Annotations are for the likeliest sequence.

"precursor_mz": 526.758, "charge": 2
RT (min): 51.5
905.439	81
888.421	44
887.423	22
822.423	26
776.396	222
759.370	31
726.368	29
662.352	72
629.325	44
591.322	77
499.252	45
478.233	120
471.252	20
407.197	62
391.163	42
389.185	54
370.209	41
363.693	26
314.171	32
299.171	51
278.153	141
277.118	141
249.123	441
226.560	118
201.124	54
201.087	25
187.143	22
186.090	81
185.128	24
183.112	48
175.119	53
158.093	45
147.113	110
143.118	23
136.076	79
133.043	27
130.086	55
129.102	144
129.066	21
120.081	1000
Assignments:
120.081: immonium F
249.123: a2
776.396: y7
129.102: y1-H2O
277.118: b2
278.153: y2
478.233: y4
147.113: y1
905.439: y8
591.322: y5
662.352: y6
407.197: y3
130.086: y1-NH3
389.185: y3-H2O
299.171: internal NAL
888.421: y8-NH3
391.163: b3
370.209: internal NALA
314.171: internal LAE
759.370: y7-NH3
201.087: internal AE
185.128: internal AL
887.423: y8-H2O
First choice: FENALAEMK
Certainty: near certain, 99%
Elemental formula: C46H73N11O15S
Share of listed intensity explained: 80%
Bond coverage: 8 of 8
From protein: Pyruvate, phosphate dikinase (CBS1_01605, A0ABX5QQD2)
Termini: one end was not made by the enzyme
Stretches of unproven order: none

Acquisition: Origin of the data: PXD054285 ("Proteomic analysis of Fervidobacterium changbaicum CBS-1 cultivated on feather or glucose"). Taxon: Fervidobacterium changbaicum. Comparative shotgun proteomics of the thermophilic bacterium Fervidobacterium changbaicum CBS-1 grown anaerobically on chicken feather or glucose as sole carbon source. Cellular proteome and exoproteome were analysed to find enzymes involved in feather keratin degradation. Conditions of this sample: strain: CBS-1; genome: CP026721. Digestion was done with trypsin. Measured on Orbitrap Exploris 480.